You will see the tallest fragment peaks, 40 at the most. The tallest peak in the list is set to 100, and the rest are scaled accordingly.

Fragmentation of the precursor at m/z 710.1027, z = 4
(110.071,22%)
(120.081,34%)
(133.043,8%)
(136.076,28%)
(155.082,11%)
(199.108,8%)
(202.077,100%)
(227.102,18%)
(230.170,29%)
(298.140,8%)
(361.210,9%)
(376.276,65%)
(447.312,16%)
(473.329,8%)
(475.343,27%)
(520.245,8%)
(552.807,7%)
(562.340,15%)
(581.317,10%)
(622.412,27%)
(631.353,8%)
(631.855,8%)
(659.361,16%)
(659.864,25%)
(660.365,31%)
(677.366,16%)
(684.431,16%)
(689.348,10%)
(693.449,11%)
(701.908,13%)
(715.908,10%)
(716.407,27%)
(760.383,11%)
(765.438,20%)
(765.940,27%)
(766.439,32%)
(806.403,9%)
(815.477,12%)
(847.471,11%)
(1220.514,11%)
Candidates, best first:
- (tmt)-AMQEAC(cam)DANPSSMAAILGLDDAK(tmt) | 90%
Modifications: a TMT 6/10/11-plex tag on the N-terminus, carbamidomethylation on C6 and a TMT 6/10/11-plex tag on K23
Elemental formula: C112[13C]8H199N29[15N]2O41S3
Matched intensity: 27%
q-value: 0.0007
From protein: Malonyl CoA-acyl carrier protein transacylase (fabD, A0A411DR06)
Location: 115-137
Measured neutral mass: 2836.382 Da
Annotated peaks:
y1 376.28
y2 447.31
y3 562.34
y4 677.37
y6 847.47
b4 689.35
b5 760.38
b9 1220.51
y4-H2O 659.36
imm(C(cam)) 133.04
whole tag 230.17

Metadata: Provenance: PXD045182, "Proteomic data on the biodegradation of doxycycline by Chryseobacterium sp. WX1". The sample originates from Chryseobacterium sp. P567. Conditions of this sample: strain: WX1; material: cells; time: 24 h; medium: doxycycline degradation medium. The digesting enzyme was trypsin. Fragment spectra were generated by HCD and measured on Orbitrap Exploris 480.